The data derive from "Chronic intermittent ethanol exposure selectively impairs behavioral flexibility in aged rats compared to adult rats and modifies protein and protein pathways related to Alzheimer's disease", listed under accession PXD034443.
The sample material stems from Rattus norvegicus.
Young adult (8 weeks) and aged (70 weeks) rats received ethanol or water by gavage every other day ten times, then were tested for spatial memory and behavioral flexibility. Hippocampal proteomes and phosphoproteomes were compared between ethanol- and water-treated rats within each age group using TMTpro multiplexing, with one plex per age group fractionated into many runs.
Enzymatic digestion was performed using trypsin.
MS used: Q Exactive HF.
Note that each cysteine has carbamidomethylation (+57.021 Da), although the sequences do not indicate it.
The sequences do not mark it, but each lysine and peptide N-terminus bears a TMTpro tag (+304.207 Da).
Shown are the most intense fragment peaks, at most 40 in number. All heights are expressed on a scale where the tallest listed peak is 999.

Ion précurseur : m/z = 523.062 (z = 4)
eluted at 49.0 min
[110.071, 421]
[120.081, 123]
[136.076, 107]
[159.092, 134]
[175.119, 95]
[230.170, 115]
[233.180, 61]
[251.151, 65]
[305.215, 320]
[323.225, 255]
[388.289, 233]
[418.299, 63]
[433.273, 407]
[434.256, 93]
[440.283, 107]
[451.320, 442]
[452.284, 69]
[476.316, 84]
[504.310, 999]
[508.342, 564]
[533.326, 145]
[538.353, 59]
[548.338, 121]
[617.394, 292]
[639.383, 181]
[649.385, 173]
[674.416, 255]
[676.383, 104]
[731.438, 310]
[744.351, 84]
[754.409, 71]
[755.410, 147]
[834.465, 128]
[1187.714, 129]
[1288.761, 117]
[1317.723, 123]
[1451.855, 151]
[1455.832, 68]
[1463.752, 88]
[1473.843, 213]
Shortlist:
#1 QALGGATKDMGK - 99%
PTMs: only the fixed ones
Chemical formula: C72[13C]21H160N18[15N]6O26S
Monoisotopic mass: 2088.2183 Da
Bond coverage: 9 of 11
Order taken from the database: A6-K8
Fragment annotation: 451.320 y1 | 508.342 y2 | 639.383 y3 | 754.409 y4 | 433.273 b1 | 504.310 b2 | 617.394 b3 | 674.416 b4 | 731.438 b5 | 476.316 a2 | 548.338 internal KD | 649.385 internal TKD | 305.215 whole tag